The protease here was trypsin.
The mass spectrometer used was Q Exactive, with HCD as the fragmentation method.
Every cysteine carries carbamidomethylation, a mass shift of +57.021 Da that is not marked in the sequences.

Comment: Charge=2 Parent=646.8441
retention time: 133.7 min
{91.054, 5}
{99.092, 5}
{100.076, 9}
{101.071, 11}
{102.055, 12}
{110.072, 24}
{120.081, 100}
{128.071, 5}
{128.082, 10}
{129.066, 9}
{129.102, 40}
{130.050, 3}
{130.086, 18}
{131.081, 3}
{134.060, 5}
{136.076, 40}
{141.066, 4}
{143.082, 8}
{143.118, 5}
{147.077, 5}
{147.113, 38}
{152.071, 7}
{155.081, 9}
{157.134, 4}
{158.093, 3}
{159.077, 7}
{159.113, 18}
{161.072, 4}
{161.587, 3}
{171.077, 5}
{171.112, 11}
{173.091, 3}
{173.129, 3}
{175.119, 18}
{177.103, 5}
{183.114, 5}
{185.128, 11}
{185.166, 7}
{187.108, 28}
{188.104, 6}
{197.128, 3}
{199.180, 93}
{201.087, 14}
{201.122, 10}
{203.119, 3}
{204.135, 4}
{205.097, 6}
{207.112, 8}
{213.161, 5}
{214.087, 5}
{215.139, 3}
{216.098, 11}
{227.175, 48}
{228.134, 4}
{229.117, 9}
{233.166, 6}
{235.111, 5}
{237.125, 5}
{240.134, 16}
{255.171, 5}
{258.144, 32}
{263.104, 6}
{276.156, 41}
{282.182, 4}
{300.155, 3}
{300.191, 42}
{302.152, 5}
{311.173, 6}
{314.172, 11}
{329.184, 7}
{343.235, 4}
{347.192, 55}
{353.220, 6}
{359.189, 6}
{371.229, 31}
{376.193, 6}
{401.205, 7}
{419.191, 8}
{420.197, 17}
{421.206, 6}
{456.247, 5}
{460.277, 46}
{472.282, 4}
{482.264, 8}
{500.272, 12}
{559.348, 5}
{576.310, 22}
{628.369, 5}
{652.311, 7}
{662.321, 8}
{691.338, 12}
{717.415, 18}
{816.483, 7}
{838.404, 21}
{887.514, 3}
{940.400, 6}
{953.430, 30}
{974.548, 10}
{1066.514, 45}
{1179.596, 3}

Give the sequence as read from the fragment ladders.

For the precursor at m/z 646.8441 in charge state 2+, the neutral mass is 1291.674 Da.

Beginning at water plus a proton (19.018), read the y ions from the C-terminus:
y1 175.119: +156.101 = R
y3 376.193: +201.074 = a gap (could be N + S, in either order)
y5 576.310: +200.117 = a gap (could be L/I + S, or T + V, in either order)
y6 691.338: +115.028 = D
y7 838.404: +147.066 = F
y8 953.430: +115.026 = D
y9 1066.514: +113.084 = L/I
y10 1179.596: +113.082 = L/I
The whole peptide (MH+) lies 113.08 above the last y ion, matching L/I

Reading, N- to C-terminus: LLLDFD{200.117}{201.074}R (unresolved stretches are given as masses). Leu and Ile weigh the same, so both are written L.

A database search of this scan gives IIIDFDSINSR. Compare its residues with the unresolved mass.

SI weighs 200.116, for the gap of 200.117.
NS weighs 201.075, for the gap of 201.074.
The peptide's calculated mass is 1291.677 Da.

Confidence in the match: secure
What each peak is:
* 120.081 = imm. F
* 199.180 = a2
* 227.175 = b2
* 1066.514 = y9
* 953.430 = y8
* 576.310 = y5
* 838.404 = y7
* 175.119 = y1
* 691.338 = y6
* 376.193 = y3
* 1179.596 = y10
* 158.093 = y1-NH3